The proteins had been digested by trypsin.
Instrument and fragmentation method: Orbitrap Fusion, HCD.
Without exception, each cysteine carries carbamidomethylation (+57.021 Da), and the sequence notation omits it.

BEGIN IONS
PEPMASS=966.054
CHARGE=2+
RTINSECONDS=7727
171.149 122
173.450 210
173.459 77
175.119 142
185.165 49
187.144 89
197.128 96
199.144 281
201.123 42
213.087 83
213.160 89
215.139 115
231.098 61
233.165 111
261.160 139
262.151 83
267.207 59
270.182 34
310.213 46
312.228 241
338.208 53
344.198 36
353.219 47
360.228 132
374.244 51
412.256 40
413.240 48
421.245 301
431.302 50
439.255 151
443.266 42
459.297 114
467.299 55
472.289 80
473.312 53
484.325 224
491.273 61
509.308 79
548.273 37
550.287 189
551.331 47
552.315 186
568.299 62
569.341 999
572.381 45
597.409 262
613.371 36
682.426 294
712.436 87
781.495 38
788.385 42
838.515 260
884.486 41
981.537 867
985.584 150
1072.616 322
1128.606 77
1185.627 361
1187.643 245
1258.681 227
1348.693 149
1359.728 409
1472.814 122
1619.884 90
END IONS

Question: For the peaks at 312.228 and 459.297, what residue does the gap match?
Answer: The gap comes to 147.069. The residue that fits is phenylalanine (F), residue mass 147.068.

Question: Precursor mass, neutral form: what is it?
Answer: The m/z less the proton mass (1.00728), all multiplied by 2, is 1930.093 Da.

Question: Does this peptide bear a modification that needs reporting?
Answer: Negative.

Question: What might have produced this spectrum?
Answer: VVIFLTADSFGVLPPISR (prob. 99%)

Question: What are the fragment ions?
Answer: y(1) at 175.119, y(2) at 262.151, y(4) at 472.289, y(5) at 569.341, y(6) at 682.426, y(7) at 781.495, y(8) at 838.515, y(9) at 985.584, y(10) at 1072.616, y(11) at 1187.643, y(12) at 1258.681, y(13) at 1359.728, y(14) at 1472.814, y(15) at 1619.884, b(2) at 199.144, b(3) at 312.228, b(4) at 459.297, b(5) at 572.381, y(5)-H2O at 551.331, y(5)-NH3 at 552.315, a(2) at 171.149, a(4) at 431.302, int VI-CO at 185.165, int LT-CO at 187.144, int LT-H2O at 197.128, int IS at 201.123, int VI at 213.160, int LT at 215.139, int IF-CO at 233.165, int IF at 261.160, int GVL at 270.182, int VLP at 310.213, int VIF at 360.228, int IFL at 374.244, int VIFL at 473.312

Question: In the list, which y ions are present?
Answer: y1, y2, y4, y5, y6, y7, y8, y9, y10, y11, y12, y13, y14 and y15.